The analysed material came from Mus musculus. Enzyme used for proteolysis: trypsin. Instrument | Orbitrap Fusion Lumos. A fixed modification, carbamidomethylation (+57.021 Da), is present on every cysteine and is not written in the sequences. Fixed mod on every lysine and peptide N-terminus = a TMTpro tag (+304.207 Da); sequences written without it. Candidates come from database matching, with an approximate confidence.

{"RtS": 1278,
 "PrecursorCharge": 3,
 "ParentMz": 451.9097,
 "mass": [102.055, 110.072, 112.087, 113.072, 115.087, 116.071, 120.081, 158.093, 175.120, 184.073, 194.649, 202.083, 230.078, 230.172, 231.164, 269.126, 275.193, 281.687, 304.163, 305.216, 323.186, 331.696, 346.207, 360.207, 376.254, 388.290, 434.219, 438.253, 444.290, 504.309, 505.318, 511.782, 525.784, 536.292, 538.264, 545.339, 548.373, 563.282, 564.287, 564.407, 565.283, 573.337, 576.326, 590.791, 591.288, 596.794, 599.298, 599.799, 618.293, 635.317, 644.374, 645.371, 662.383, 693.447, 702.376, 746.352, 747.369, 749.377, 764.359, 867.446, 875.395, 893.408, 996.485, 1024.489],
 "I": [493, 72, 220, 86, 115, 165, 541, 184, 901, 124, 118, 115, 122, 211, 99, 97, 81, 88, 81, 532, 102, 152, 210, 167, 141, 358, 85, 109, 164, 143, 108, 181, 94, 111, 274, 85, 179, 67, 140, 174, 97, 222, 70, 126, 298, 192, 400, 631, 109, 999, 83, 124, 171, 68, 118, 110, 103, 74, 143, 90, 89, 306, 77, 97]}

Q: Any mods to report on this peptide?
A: No reportable modification.

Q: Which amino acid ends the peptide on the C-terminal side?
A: Arginine, i.e. R.

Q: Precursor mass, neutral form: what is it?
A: The calculation (m/z − 1.00728) × 3 returns 1352.707 Da.

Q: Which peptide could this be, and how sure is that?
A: REEPSFER
Confidence in the match: almost certain, 99%

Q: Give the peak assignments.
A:
- y5, 635.317
- y1, 175.120
- F immonium, 120.081
- intact tag, 305.216
- E immonium, 102.055
- y7, 893.408
- y4, 538.264
- b2-NH3, 573.337
- R-NH3 immonium, 112.087
- y1-NH3, 158.093
- b3(2+), 360.207
- y6, 764.359
- b3-NH3, 702.376
- y6-H2O, 746.352
- y5-NH3, 618.293
- b1(2+), 231.164
- b6(2+), 525.784
- y7-H2O, 875.395
- y2, 304.163

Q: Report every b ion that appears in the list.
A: b1, b3 and b6.

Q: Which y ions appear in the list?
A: y1, y2, y4, y5, y6 and y7.

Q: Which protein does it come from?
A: SAFB-like transcription modulator (Sltm, Q8CH25), residues 808 to 815.

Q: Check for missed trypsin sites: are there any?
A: Count: 1. Location: after R1.